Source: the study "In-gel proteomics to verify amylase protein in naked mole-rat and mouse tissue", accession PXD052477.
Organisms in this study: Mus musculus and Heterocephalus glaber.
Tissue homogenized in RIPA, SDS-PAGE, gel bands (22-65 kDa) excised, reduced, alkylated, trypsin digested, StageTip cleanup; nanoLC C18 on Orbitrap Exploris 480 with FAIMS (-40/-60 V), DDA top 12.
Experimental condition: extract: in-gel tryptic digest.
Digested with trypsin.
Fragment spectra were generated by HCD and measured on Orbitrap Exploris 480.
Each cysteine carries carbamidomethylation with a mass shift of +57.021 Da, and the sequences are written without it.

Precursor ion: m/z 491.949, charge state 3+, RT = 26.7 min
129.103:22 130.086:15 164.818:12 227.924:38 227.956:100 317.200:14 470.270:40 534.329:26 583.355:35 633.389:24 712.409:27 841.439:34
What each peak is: 534.329: y5 | 633.389: y6 +V | 317.200: y6++ | 470.270: b4 | 583.355: b5 +L | 712.409: b6 +E | 841.439: b7 +E | 129.103: y1-H2O | 130.086: y1-NH3
Best candidate: LRAELEEVTKSAK (probable, 90%)
Modifications: none | Elemental formula: C63H112N18O22 | Calculated mass: 1472.8199 Da | Explained intensity: 61% | Measured neutral mass: 1472.825 Da